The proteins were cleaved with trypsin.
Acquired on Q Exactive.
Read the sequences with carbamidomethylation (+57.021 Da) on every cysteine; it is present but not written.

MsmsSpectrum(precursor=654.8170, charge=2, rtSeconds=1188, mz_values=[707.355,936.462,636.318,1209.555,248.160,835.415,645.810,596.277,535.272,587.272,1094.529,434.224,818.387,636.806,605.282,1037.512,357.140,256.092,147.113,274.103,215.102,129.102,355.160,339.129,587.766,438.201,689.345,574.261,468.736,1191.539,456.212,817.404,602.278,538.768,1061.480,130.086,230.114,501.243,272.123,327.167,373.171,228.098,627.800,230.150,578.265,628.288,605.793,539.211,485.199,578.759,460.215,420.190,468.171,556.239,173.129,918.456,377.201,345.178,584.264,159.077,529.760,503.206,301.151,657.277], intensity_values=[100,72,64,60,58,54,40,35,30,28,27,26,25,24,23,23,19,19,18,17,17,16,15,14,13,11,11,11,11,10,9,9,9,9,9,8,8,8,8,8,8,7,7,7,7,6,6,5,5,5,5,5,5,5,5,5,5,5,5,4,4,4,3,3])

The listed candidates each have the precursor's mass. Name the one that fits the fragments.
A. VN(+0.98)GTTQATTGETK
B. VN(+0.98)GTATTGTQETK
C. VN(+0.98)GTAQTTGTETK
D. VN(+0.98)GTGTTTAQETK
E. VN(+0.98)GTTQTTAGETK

Answer: A
Matched fragment ions of the b and y series: 19 for A, 13 for B, 15 for C, 13 for D and 17 for E.

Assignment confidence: 99%
Fragment matches: 707.355 [y7], 936.462 [y9], 636.318 [y6], 1209.555 [y12], 248.160 [y2], 835.415 [y8], 645.810 [prec-H2O²⁺], 596.277 [y12-H2O²⁺], 535.272 [y5], 1094.529 [y11], 434.224 [y4], 818.387 [y8-NH3], 605.282 [y12²⁺], 1037.512 [y10], 256.092 [internal N(+0.98)GT-H2O], 147.113 [y1], 274.103 [internal N(+0.98)GT], 215.102 [b2], 129.102 [y1-H2O], 355.160 [b4-H2O], 689.345 [y7-H2O], 468.736 [y9²⁺], 1191.539 [y12-H2O], 456.212 [b5-H2O], 817.404 [y8-H2O], 602.278 [b6], 538.768 [y11-H2O²⁺], 1061.480 [b11], 130.086 [y1-NH3], 230.114 [internal TQ], 272.123 [b3], 373.171 [b4], 230.150 [y2-H2O], 918.456 [y9-H2O], 377.201 [y3], 345.178 [y7-H2O²⁺], 584.264 [b6-H2O], 159.077 [internal GT], 301.151 [internal TQA]